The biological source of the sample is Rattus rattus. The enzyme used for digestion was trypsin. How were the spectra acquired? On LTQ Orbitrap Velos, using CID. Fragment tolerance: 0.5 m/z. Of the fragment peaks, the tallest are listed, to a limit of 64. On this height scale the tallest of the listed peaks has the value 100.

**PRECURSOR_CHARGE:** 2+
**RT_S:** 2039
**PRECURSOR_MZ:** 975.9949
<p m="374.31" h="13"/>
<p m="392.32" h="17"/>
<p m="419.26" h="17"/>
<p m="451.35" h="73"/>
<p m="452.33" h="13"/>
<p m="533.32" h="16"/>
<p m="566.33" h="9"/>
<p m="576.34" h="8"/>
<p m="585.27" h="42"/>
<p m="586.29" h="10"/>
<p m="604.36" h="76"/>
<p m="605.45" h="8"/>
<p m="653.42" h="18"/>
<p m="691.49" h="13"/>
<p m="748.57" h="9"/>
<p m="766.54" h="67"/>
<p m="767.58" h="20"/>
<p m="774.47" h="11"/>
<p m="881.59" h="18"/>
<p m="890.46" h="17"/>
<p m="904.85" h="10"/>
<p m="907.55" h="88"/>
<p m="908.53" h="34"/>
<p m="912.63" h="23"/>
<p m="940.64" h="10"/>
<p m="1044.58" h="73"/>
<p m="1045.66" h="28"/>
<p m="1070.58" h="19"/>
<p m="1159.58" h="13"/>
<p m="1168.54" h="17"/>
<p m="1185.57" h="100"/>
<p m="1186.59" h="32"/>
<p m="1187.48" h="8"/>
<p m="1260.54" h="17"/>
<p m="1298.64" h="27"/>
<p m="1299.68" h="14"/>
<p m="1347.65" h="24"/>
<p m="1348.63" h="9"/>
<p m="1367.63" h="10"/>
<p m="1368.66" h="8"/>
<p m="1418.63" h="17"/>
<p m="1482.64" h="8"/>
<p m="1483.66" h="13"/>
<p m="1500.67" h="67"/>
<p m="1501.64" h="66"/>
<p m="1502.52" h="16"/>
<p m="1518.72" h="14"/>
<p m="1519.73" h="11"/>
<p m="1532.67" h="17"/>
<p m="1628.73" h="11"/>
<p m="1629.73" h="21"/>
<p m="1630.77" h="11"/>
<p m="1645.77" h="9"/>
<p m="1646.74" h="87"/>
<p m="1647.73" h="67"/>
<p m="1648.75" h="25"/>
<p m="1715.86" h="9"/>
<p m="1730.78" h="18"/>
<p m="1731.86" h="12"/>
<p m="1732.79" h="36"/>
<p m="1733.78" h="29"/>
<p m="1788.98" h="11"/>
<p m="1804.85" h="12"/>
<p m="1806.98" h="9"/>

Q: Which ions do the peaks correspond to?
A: y1+ (451.35); y2+ (566.33); y3+ (653.42); y4+ (766.54); y5+ (881.59); y6+ (1044.58); y7+ (1159.58); y8+ (1260.54); y9+ (1347.65); y10+ (1418.63); y11+ (1532.67); b1+ (419.26); b2+ (533.32); b3+ (604.36); b4+ (691.49); b6+ (907.55); b7+ (1070.58); b8+ (1185.57); b9+ (1298.64); b11+ (1500.67); y4-H2O+ (748.57); b5-H2O+ (774.47); b6-NH3+ (890.46); b8-NH3+ (1168.54); b10-H2O+ (1367.63); b11-H2O+ (1482.64); b11-NH3+ (1483.66); a3+ (576.34); y1+ isotope (452.33); b3+ isotope (605.45); y4+ isotope (767.58); b6+ isotope (908.53); y6+ isotope (1045.66); b8+ isotope (1186.59); b9+ isotope (1299.68); y9+ isotope (1348.63); b11+ isotope (1501.64)

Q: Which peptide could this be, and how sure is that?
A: (itraq8)-NNASTDYDLSDK(itraq8)
Match confidence: 0.99

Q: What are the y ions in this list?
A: y1, y2, y3, y4, y5, y6, y7, y8, y9, y10 and y11.

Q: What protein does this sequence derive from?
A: Large ribosomal subunit protein uL3 (Rpl3, P21531, Rattus norvegicus), residues 301 to 312.

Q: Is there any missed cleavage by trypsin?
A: There are none.

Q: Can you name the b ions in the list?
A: b1, b2, b3, b4, b6, b7, b8, b9 and b11.